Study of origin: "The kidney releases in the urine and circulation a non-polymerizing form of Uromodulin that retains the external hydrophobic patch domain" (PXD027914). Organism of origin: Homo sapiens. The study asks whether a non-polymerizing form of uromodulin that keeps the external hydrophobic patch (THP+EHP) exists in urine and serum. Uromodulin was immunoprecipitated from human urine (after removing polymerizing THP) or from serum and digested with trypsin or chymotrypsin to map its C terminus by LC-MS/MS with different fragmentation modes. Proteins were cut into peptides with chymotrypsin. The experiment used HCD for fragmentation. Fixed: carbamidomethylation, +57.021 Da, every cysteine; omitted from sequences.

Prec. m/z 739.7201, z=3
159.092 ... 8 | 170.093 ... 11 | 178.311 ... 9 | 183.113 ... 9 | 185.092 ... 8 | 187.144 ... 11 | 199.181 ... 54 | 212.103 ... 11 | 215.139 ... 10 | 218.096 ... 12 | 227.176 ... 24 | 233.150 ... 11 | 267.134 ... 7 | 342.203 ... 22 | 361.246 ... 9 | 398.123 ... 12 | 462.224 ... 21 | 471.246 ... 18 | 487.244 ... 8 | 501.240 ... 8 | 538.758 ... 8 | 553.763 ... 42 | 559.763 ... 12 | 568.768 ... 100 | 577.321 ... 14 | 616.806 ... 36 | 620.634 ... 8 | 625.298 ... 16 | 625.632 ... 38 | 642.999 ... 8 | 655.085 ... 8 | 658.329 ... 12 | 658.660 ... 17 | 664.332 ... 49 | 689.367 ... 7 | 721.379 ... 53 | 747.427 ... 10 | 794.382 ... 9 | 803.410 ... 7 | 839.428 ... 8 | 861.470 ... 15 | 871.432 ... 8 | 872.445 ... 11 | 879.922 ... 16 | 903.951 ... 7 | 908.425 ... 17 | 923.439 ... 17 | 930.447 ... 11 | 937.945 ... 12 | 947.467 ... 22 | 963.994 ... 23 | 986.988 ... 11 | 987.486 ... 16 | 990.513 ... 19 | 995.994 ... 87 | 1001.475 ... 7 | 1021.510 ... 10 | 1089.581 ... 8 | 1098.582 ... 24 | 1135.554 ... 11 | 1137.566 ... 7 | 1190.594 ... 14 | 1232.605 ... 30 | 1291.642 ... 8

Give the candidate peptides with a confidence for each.
ILPSEGKM(ox)QQVENGLSEKTL - high

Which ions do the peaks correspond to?
mz,ion
199.181,a2
215.139,y2-H2O
227.176,b2
233.150,y2
361.246,y3
487.244,y9-NH3++
577.321,y5
664.332,y18+++
747.427,y7
839.428,y15++
861.470,y8
903.951,y16++
947.467,y17++
963.994,y18-CH4SO++
986.988,y18-H2O++
987.486,y18-NH3++
990.513,y9
995.994,y18++
1089.581,y10